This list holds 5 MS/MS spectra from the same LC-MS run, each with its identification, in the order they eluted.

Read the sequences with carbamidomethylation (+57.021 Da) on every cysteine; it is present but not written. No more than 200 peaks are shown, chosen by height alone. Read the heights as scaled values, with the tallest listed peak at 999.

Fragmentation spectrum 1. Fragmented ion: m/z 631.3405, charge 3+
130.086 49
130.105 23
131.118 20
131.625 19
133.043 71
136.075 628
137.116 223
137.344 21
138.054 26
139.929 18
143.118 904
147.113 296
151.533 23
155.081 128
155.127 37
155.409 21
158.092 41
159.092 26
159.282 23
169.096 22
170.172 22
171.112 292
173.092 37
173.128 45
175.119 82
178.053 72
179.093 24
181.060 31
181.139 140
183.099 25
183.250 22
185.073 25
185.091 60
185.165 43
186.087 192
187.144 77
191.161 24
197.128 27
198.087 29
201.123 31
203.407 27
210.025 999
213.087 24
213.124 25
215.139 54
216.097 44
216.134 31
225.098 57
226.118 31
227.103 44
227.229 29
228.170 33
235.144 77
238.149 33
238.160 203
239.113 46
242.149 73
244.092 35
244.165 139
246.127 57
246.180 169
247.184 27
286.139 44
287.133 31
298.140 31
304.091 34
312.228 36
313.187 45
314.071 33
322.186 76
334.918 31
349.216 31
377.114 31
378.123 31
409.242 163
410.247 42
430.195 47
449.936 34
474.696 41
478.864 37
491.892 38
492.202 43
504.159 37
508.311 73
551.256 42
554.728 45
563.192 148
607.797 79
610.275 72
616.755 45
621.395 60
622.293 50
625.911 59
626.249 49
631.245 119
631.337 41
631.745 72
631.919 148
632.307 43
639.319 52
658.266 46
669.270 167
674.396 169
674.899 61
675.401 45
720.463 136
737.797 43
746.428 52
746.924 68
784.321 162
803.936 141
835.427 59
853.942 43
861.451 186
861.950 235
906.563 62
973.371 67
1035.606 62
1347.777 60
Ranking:
- AVDN[+0.9840]GSPSKESVVLVYVK - very high, 99%
Cleavages seen: 12 of 17 | From protein: Protocadherin Fat 1 (FAT1, Q14517)
Assignments: a2 = 143.12, imm. Y = 136.08, y1 = 147.11, b2 = 171.11, y16^2+ 13C = 861.95, y16^2+ = 861.45, y2 = 246.18, y12^2+ = 674.40, y3 = 409.24, y15^2+ = 803.94, y6 = 720.46, y4 = 508.31, y14^2+ 13C = 746.92, y8 = 906.56, y9 = 1035.61, y12^2+ 13C = 674.90, y5 = 621.40, y12 = 1347.78, y14^2+ = 746.43, y1-17 = 130.09, int PSK = 313.19, y12^2+ 13C2 = 675.40, b3 = 286.14, y3 13C = 410.25, precursor^3+ = 631.34, int VVL = 312.23, y2-18 = 228.17, y2 13C = 247.18

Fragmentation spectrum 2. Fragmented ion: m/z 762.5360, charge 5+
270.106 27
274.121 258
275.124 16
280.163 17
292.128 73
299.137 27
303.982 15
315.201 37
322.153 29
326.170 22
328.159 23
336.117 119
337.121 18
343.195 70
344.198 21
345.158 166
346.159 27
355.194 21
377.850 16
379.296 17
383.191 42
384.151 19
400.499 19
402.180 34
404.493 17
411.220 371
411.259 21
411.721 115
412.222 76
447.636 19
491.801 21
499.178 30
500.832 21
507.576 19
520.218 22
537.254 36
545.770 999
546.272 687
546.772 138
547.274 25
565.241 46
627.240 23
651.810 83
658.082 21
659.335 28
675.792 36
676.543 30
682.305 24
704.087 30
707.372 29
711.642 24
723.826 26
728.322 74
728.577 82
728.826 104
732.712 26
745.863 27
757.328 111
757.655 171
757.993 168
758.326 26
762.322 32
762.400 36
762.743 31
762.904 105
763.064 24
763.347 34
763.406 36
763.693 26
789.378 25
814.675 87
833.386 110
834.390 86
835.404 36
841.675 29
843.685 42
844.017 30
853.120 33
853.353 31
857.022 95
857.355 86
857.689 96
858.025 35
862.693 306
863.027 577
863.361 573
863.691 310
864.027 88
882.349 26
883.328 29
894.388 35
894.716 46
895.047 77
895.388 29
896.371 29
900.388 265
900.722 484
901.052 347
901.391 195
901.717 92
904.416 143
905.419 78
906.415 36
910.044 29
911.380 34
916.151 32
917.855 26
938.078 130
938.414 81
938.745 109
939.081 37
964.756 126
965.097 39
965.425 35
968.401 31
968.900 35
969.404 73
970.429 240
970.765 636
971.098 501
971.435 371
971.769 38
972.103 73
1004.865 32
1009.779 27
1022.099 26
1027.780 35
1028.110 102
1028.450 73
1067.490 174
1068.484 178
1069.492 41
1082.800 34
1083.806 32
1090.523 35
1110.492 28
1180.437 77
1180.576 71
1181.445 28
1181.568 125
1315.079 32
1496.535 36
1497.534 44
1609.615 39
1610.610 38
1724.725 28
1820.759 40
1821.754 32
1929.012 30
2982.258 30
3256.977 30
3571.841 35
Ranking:
- CLAGYYGDPIIGSGDHCRPCPCPDGPDSGRQFAR - high, 90%
Cleavages seen: 16 of 33 | From protein: Laminin subunit beta-1 (LAMB1, P07942)
Assignments: y10^2+ = 545.77, y10^2+ 13C = 546.27, y26^3+ 13C = 970.77, y23^3+ 13C = 863.03, y23^3+ 13C2 = 863.36, y26^3+ 13C2 = 971.10, y24^3+ 13C = 900.72, y7^2+ = 411.22, y26^3+ 13C3 = 971.44, y24^3+ 13C2 = 901.05, y23^3+ 13C3 = 863.69, y23^3+ = 862.69, y24^3+ = 900.39, b2 = 274.12, y26^3+ = 970.43, y24^3+ 13C3 = 901.39, y19^3+ 13C = 757.66, y19^3+ 13C2 = 757.99, b3 = 345.16, y10^2+ 13C2 = 546.77, y25^3+ = 938.08, int YGD = 336.12, y7^2+ 13C = 411.72, y19^3+ = 757.33, y25^3+ 13C2 = 938.75, y28^3+ 13C = 1028.11, y21^3+ = 814.68, y12^2+ = 651.81, y25^3+ 13C = 938.41, y7^2+ 13C2 = 412.22, int AGY = 292.13, y28^3+ 13C2 = 1028.45, b5 = 565.24, int GDPI = 383.19, y22^3+ = 843.69, y25^3+ 13C3 = 939.08, y10-17^2+ = 537.25, y28^3+ = 1027.78, b4 = 402.18, y22^3+ 13C = 844.02, int YYGD = 499.18, b10 = 1110.49, b3 13C = 346.16, int GDP = 270.11, y19^3+ 13C3 = 758.33, y10^2+ 13C3 = 547.27, y18^3+ = 711.64, int DPI = 326.17, int GYY = 384.15, int YGD 13C = 337.12, b2 13C = 275.12

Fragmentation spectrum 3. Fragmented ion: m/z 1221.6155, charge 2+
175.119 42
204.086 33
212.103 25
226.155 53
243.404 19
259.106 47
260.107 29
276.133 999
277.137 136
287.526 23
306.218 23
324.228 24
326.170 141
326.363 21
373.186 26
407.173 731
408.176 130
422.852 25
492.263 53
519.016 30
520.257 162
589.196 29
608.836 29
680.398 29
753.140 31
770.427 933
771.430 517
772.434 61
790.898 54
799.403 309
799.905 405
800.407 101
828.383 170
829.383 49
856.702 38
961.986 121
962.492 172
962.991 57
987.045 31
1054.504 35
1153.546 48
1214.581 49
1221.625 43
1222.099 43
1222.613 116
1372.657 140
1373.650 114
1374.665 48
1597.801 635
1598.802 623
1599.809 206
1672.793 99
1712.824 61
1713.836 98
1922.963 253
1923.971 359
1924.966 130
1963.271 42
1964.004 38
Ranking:
- FQMIPLDPKGTSQNDPNWVVR - high, 90%
Cleavages seen: 9 of 20 | From protein: Thrombospondin-1 (THBS1, P07996)
Assignments: b2 = 276.13, y6 = 770.43, b3 = 407.17, y14 = 1597.80, y14 13C = 1598.80, y6 13C = 771.43, y14^2+ 13C = 799.91, y17 13C = 1923.97, y14^2+ = 799.40, y17 = 1922.96, y14 13C2 = 1599.81, y17^2+ 13C = 962.49, b4 = 520.26, int PLD = 326.17, y12 = 1372.66, b2 13C = 277.14, b3 13C = 408.18, y17 13C2 = 1924.97, y17^2+ = 961.99, y12 13C = 1373.65, y14^2+ 13C2 = 800.41, b15 = 1672.79, y15 13C = 1713.84, y15 = 1712.82, y6 13C2 = 772.43, y17^2+ 13C2 = 962.99, y14-17^2+ = 790.90, a4 = 492.26, int PK = 226.16, y10 = 1214.58, b2-17 = 259.11, y1 = 175.12, int QM = 260.11, int QMI = 373.19, int PN = 212.10, int IPL = 324.23

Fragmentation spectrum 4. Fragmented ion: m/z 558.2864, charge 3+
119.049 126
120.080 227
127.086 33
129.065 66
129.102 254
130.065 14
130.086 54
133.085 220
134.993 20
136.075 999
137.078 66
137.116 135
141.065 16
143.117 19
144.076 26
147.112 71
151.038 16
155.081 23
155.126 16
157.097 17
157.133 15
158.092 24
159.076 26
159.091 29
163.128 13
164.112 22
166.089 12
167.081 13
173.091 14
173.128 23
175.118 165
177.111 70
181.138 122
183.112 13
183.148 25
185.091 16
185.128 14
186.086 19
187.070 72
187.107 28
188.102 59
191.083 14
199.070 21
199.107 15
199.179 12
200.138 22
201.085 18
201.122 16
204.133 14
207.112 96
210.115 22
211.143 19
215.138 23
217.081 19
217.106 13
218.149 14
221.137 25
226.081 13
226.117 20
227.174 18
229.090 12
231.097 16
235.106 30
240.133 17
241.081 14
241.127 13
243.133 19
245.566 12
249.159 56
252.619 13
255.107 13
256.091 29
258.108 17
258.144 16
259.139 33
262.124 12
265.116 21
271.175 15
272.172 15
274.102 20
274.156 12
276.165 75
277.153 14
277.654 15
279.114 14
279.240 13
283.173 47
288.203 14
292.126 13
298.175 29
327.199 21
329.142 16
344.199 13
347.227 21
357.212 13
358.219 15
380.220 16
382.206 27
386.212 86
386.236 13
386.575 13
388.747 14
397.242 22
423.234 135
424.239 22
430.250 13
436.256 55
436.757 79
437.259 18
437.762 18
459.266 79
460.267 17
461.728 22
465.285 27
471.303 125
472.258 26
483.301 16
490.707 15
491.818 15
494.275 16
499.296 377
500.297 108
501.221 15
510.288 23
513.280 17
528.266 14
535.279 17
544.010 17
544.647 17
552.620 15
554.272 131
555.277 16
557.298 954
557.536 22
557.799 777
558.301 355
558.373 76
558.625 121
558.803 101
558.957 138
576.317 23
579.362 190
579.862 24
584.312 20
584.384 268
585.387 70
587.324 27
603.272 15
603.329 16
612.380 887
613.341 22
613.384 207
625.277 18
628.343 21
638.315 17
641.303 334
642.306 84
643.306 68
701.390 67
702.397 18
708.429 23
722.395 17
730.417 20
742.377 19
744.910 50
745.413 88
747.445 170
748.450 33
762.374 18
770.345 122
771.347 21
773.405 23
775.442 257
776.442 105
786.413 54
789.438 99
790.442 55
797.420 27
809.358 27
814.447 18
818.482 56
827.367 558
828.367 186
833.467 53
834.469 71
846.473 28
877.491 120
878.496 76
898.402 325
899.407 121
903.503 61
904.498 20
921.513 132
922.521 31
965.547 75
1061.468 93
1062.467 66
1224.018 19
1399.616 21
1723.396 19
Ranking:
- RASALLYAGESMFTR - very high, 99%
Cleavages seen: 12 of 14 | From protein: Epididymis-specific alpha-mannosidase (MAN2B2, Q9Y2E5)
Assignments: imm. Y = 136.08, b6 = 612.38, y7 = 827.37, b5 = 499.30, y5 = 641.30, y8 = 898.40, a6 = 584.38, b7 = 775.44, imm. F = 120.08, b6 13C = 613.38, y7 13C = 828.37, a7 = 747.45, y1 = 175.12, y3 = 423.23, y4 = 554.27, a5 = 471.30, y6 = 770.35, y8 13C = 899.41, b5 13C = 500.30, b7 13C = 776.44, int YA-28 = 207.11, y9 = 1061.47, b4 = 386.21, y5 13C = 642.31, y2 = 276.17, int GE = 187.07, a6 13C = 585.39, y5 13C2 = 643.31, imm. Y 13C = 137.08, y9 13C = 1062.47, int AG = 129.07, b9 = 903.50, int LY-28 = 249.16, a8 = 818.48, y2-17 = 259.14, a7 13C = 748.45, int YA = 235.11, int GES-18 = 256.09, b8 = 846.47, y7-18 = 809.36, int AS = 159.08, b3^2+ = 158.09, y3 13C = 424.24, int ES-18 = 199.07, y6 13C = 771.35, int GES = 274.10, int ES = 217.08, int LL = 227.17, int AGE = 258.11, y4 13C = 555.28, int AS-18 = 141.07, int AL-28 = 157.13, a4 = 358.22, int LY = 277.15, int MF = 279.11, int AL = 185.13, int YAG = 292.13, int LL-28 = 199.18

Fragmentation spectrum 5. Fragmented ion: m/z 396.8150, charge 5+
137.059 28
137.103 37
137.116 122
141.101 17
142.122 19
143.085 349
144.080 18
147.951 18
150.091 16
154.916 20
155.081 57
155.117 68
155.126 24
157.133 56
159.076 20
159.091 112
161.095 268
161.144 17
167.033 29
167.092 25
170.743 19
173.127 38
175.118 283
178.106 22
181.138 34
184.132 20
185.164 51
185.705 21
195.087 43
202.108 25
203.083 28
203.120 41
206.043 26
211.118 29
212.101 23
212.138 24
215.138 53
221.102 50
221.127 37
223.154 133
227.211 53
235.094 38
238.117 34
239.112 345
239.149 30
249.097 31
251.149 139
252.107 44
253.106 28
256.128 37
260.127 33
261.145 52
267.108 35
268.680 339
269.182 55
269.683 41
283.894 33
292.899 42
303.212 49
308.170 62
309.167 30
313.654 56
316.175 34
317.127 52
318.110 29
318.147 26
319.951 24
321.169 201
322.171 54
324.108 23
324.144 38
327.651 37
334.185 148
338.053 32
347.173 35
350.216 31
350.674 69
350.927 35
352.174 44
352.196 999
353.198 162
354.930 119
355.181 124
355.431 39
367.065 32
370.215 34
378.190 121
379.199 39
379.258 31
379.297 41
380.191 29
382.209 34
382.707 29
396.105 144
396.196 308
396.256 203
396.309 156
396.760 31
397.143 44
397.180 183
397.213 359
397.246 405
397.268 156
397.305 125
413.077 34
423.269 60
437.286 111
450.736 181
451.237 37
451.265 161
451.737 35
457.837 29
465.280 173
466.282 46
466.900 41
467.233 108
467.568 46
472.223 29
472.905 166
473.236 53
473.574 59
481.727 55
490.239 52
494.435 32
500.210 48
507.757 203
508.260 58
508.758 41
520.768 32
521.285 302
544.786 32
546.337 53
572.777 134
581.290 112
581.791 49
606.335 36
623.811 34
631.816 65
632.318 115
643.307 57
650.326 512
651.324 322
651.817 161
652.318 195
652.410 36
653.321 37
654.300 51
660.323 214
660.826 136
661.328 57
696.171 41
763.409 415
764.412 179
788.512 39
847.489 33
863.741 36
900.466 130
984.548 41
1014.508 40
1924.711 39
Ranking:
- ITHLVPGTFNHLESMKR - very high, 99%
Cleavages seen: 14 of 16 | From protein: Peroxidasin homolog (PXDN, Q92626)
Assignments: b3 = 352.20, y5 = 650.33, y6 = 763.41, int TH = 239.11, y5 13C = 651.32, y4 = 521.29, y1 = 175.12, y11^2+ = 660.32, y8^2+ = 507.76, y11-17^2+ 13C = 652.32, y7^2+ = 450.74, y6 13C = 764.41, b4 = 465.28, y12^3+ = 472.91, b3 13C = 353.20, y11-17^2+ = 651.82, int THLV = 451.27, b3-18 = 334.19, int HL = 251.15, y11^2+ 13C = 660.83, y9-17^2+ = 572.78, int HL-28 = 223.15, y7 = 900.47, y5-18 = 632.32, y9^2+ = 581.29, a4 = 437.29, y10^2+ = 631.82, y12^3+ 13C2 = 473.57, y8^2+ 13C = 508.26, y11^2+ 13C2 = 661.33, int PG = 155.08, b5-18 = 546.34, y12^3+ 13C = 473.24, b2 = 215.14, y4^2+ = 261.15, int PGTFNH = 654.30, int TH-18 = 221.10, y2 = 303.21, y9^2+ 13C = 581.79, b4 13C = 466.28, int NH = 252.11, y8^2+ 13C2 = 508.76, y8 = 1014.51, int PGT = 256.13, y7^2+ 13C = 451.24, y7^2+ 13C2 = 451.74, int SMK = 347.17, y6^2+ = 382.21, int PGT-18 = 238.12, int HLV = 350.22, int TH-28 = 211.12, int HLE = 380.19, y6^2+ 13C = 382.71, int GT = 159.08

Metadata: The sample was taken from Homo sapiens. Conditioned medium (secretome) from SILAC-labelled POPX2-knockdown and control MDA-MB-231 cells, mixed, fractionated into 10 fractions, digested and analysed by LC-MS/MS on a Q Exactive. Sample details: strain: MDA-MB-231; material: conditioned medium (secretome); method: SILAC, Q Exactive. Proteins were subjected to digestion with trypsin. Fragmentation method: HCD.